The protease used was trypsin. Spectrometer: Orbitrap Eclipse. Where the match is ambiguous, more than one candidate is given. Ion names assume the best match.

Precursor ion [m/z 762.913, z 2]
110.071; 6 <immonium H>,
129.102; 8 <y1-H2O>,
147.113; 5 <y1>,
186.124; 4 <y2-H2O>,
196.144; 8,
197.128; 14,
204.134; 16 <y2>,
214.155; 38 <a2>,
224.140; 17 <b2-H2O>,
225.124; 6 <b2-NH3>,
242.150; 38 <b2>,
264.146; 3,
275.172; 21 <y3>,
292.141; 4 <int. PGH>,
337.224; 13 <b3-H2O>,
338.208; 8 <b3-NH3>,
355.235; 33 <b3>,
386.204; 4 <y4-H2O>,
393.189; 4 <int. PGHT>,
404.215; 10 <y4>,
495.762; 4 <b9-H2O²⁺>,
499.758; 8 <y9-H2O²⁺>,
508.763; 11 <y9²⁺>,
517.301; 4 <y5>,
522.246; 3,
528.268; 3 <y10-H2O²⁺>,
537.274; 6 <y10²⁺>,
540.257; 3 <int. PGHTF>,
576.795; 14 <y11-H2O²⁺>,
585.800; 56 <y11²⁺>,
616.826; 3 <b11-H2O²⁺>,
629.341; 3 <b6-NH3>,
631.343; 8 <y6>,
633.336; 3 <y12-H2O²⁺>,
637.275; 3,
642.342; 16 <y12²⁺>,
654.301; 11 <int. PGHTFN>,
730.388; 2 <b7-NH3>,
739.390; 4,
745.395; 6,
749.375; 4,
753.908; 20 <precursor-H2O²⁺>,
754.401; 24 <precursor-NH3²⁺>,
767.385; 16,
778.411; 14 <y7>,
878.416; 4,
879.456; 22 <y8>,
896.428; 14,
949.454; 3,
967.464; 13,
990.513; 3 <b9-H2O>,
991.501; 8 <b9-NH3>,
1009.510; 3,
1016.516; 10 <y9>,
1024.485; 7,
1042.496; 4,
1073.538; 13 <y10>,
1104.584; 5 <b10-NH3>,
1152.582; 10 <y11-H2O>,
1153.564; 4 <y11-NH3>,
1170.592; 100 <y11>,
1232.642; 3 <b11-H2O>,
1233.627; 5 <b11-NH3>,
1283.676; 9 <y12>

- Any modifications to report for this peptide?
  No modification to report.

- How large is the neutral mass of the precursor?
  It comes to 1523.811 Da, via (m/z − 1.00728) × 2.

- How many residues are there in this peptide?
  14 residues.

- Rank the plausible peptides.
  QLLPGHTFNIEAGK (confidence 99%)

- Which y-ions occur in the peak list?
  y1, y2, y3, y4, y5, y6, y7, y8, y9, y10, y11 and y12.

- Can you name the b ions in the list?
  b2 and b3.